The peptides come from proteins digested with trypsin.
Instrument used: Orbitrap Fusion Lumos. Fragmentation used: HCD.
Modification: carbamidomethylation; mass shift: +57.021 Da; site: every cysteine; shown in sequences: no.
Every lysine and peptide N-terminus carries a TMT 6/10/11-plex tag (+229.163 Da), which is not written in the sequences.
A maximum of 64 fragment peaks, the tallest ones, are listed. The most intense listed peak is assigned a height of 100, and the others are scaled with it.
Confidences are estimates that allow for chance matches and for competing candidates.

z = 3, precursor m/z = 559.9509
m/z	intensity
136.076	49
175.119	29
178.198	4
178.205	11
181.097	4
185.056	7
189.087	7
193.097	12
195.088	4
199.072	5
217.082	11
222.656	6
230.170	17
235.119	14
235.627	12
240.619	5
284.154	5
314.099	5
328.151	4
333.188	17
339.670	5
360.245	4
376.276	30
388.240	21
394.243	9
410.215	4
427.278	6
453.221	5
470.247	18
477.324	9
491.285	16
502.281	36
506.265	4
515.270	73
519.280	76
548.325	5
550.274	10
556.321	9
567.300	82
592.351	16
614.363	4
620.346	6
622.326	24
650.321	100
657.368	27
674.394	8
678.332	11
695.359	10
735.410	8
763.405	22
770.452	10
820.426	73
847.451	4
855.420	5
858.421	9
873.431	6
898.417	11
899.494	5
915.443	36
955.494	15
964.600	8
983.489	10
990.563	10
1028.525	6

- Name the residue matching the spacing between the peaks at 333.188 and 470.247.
  Delta = 137.059; match: histidine (H) (residue mass 137.059).

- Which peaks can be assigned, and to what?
  175.119 y1
333.188 y3
470.247 y4
235.627 y4 2+
567.300 y5
284.154 y5 2+
695.359 y6
858.421 y7
915.443 y8
1028.525 y9
388.240 b2
519.280 b3
650.321 b4
763.405 b5
820.426 b6
983.489 b7
453.221 y4-NH3
550.274 y5-NH3
678.332 y6-NH3
339.670 y6-NH3 2+
898.417 y8-NH3
360.245 a2
491.285 a3
622.326 a4
735.410 a5
955.494 a7
195.088 internal HG
235.119 internal PH
136.076 immonium Y
230.170 cleaved tag

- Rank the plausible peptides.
  GTMMIGYQPHGTR, probability 0.99

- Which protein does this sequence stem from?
  Cysteine sulfinic acid decarboxylase (Csad, Q9DBE0), residues 449 to 461.